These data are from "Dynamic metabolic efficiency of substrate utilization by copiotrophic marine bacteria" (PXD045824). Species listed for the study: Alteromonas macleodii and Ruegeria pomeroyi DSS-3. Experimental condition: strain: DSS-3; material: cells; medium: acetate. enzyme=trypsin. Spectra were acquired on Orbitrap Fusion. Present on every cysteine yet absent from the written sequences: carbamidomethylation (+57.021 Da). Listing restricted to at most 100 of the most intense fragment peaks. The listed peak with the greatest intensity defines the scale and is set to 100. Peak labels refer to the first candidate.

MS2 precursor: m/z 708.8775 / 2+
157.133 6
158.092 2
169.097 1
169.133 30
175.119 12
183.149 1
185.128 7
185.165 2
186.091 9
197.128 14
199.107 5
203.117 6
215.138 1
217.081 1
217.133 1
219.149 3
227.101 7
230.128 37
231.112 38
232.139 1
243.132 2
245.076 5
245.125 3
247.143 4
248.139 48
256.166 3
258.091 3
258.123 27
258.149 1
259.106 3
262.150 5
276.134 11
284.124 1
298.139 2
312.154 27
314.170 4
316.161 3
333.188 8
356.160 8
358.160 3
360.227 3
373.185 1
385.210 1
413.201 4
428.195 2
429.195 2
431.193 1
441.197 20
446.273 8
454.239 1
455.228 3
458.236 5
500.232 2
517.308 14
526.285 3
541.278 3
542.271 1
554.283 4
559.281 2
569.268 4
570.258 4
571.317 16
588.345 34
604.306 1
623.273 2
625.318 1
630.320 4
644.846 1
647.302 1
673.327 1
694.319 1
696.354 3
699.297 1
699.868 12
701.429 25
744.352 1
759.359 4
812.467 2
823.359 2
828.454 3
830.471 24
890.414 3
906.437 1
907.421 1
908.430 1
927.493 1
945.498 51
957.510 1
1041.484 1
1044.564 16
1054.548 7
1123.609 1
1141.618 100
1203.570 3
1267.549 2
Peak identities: 175.119 y1 | 262.150 y2 | 333.188 y3 | 446.273 y4 | 517.308 y5 | 588.345 y6 | 701.429 y7 | 830.471 y8 | 945.498 y9 | 1044.564 y10 | 1141.618 y11 | 571.317 y11^2 | 644.846 y12^2 | 276.134 b2 | 373.185 b3 | 158.092 y1-NH3 | 245.125 y2-NH3 | 316.161 y3-NH3 | 812.467 y8-H2O | 927.493 y9-H2O | 1123.609 y11-H2O | 258.123 b2-H2O | 259.106 b2-NH3 | 356.160 b3-NH3 | 454.239 b4-H2O | 455.228 b4-NH3 | 569.268 b5-H2O | 570.258 b5-NH3 | 699.297 b6-NH3 | 248.139 a2 | 699.868 p-H2O^2 | 157.133 int. IA-CO | 169.133 int. PV-CO | 185.128 int. IA | 197.128 int. PV | 215.138 int. EI-CO | 217.081 int. DE-CO | 243.132 int. EI | 245.076 int. DE | 256.166 int. IAA | 312.154 int. PVD | 314.170 int. EIA | 358.160 int. DEI | 385.210 int. EIAA | 429.195 int. DEIA | 441.197 int. PVDE | 554.283 int. PVDEI | 625.318 int. PVDEIA
Matches:
1) QFPVDEIAALASR | 99%
PTMs: none | Cleavages seen: 12 of 12 | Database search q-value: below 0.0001